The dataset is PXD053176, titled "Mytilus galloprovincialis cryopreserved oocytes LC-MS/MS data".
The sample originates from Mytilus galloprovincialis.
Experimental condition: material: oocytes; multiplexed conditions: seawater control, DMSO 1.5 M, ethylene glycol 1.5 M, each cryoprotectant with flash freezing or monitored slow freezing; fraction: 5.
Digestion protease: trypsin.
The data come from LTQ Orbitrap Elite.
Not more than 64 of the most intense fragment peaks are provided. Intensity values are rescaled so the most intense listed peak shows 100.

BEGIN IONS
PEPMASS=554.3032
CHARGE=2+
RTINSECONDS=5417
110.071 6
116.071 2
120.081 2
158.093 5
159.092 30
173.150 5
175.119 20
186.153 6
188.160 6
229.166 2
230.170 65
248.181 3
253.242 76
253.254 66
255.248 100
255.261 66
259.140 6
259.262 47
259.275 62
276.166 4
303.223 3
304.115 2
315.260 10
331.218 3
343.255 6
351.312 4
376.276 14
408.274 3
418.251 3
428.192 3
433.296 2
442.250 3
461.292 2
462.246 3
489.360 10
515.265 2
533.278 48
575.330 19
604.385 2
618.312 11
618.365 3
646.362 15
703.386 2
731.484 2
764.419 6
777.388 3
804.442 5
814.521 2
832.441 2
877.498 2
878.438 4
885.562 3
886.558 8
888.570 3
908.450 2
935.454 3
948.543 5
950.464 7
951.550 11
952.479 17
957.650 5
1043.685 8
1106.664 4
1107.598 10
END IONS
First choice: [TMT6plex]-TSDLWTR (confident)
Mods: a TMT 6/10/11-plex tag on the N-terminus
Theoretical neutral mass: 1106.5923 Da
Precursor error: -0.4 ppm
Intensity explained: 29%
Backbone bonds with an ion: 6 of 6
Organism: Mytilus galloprovincialis
Measured neutral mass: 1106.592 Da
Annotation:
175.119 → y(1)
276.166 → y(2)
462.246 → y(3)
575.330 → y(4)
777.388 → y(6)
331.218 → b(1)
418.251 → b(2)
533.278 → b(3)
646.362 → b(4)
832.441 → b(5)
158.093 → y(1)-NH3
259.140 → y(2)-NH3
515.265 → b(3)-H2O
303.223 → a(1)
618.365 → a(4)
804.442 → a(5)
1107.598 → p
159.092 → imm W
230.170 → whole tag